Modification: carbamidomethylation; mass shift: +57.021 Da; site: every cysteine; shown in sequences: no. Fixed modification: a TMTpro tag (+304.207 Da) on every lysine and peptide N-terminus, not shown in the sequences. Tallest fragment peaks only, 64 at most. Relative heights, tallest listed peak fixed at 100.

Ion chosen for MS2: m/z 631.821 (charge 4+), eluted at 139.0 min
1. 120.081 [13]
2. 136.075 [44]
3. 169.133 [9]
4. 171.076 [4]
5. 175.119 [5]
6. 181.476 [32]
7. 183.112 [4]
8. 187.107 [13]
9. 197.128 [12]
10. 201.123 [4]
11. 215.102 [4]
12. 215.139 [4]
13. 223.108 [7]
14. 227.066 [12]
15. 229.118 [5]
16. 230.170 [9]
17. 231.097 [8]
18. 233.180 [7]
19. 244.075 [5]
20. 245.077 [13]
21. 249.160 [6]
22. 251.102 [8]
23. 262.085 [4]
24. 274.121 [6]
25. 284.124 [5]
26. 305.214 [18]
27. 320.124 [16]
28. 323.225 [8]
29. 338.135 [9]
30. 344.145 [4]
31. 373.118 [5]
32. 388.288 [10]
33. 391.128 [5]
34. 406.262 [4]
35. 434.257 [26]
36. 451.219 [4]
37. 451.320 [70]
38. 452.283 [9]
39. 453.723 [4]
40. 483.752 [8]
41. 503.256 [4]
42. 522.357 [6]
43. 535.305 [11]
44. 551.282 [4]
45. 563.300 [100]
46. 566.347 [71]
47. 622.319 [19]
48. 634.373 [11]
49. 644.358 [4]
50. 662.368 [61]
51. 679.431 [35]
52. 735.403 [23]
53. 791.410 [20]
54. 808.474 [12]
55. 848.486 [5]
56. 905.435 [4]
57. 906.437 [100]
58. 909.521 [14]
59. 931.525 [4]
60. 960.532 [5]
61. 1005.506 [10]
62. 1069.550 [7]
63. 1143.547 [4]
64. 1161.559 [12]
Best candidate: EEVEDVSSYLCTELDK
Certainty: 99%
Runners-up: nothing close
Molecular formula: C96[13C]14H176N20[15N]4O40S
Theoretical neutral mass: 2523.2547 Da
Share of listed intensity explained: 77%
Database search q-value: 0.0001
Protein: C-Jun-amino-terminal kinase-interacting protein 3 (Mapk8ip3, Q9ESN9)
Organism: Mus musculus
Residues whose order the peaks leave open: S7-L10
Fragment assignments: {"Y immonium": 136.075, "VS internal": 187.107, "EV-CO internal": 201.123, "DV internal": 215.102, "SY-CO internal": 223.108, "ED-H2O internal": 227.066, "EV internal": 229.118, "TE internal": 231.097, "CT-H2O internal": 244.075, "ED internal": 245.077, "SY internal": 251.102, "CT internal": 262.085, "LC internal": 274.121, "intact tag": 305.214, "SSY-H2O internal": 320.124, "SSY internal": 338.135, "VED internal": 344.145, "CTE-H2O internal": 373.118, "CTE internal": 391.128, "a(1)": 406.262, "b(1)": 434.257, "SSYL internal": 451.219, "y(1)": 451.320, "a(2)": 535.305, "b(2)": 563.300, "y(2)": 566.347, "a(3)": 634.373, "b(3)-H2O": 644.358, "b(3)": 662.368, "y(3)": 679.431, "b(4)": 791.410, "y(4)": 808.474, "b(5)": 906.437, "y(5)": 909.521, "b(6)": 1005.506, "y(6)": 1069.550, "b(8)-H2O": 1161.559}

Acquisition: Species in the dataset: Homo sapiens and Mus musculus. Experimental condition: run type: fraction series; material: hippocampus; tmt channels: wild type and Crbn knockout mice (4 each); fraction: 14. Digest: trypsin. These are HCD spectra acquired on Orbitrap Eclipse.